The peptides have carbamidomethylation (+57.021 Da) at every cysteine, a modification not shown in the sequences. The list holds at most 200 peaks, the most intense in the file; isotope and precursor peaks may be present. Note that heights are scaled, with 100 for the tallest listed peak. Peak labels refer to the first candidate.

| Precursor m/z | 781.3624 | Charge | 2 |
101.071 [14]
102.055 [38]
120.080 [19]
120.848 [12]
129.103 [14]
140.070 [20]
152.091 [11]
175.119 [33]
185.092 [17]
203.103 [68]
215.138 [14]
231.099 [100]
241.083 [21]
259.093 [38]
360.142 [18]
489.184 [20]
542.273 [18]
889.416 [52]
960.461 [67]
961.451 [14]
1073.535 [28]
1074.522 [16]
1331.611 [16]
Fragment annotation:
  102.055 imm(E)
  120.080 imm(F)
  175.119 y1+
  203.103 a2+
  231.099 b2+
  241.083 int EE-H2O
  259.093 int EE
  360.142 b3+
  489.184 b4+
  542.273 y4+
  889.416 y7+
  960.461 y8+
  1073.535 y9+
  1331.611 y11+
Interpretation: TEEEIAAFEGYFR [very strong]
Modifications: none
Theoretical neutral mass: 1560.7096 Da
Precursor mass error: +0.4 ppm
Share of listed intensity explained: 80%

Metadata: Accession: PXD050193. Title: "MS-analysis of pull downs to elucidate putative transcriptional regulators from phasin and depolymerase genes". The sample was obtained from Cupriavidus necator H16. Recorded for this sample: strain: Re2058/pCB113 (derived from H16); material: promoter pull-down eluate from crude protein extract; medium: mineral salts medium with canola oil and urea; treatment: promoter DNA pull-down. Enzyme: trypsin. These spectra were measured on Q Exactive HF. These are deconvoluted peaks, so an ion of higher charge, the precursor included, can appear at its 1+ m/z.